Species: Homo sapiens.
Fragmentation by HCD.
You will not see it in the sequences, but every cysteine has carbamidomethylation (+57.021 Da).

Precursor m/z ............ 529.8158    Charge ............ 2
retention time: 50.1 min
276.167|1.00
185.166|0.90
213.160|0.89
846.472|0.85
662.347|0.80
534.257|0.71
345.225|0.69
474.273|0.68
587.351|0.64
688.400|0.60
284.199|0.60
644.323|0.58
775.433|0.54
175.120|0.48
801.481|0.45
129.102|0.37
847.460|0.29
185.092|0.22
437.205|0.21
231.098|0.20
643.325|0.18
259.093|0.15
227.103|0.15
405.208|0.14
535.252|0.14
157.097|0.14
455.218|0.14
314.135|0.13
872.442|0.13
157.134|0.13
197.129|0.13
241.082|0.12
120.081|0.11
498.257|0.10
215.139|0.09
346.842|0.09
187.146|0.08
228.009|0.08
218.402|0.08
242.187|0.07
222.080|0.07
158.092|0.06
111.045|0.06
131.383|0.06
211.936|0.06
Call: VLALKEETR [99%]
Bond coverage: 7 of 8 | Neutral mass: 1057.617 Da
Fragment ions: 276.167: y2, 185.166: a2, 213.160: b2, 846.472: y7, 662.347: y5, 534.257: y4, 284.199: b3, 775.433: y6, 175.120: y1, 231.098: int ET, 259.093: int EE, 405.208: y3, 241.082: int EE-H2O, 242.187: int LK, 158.092: y1-NH3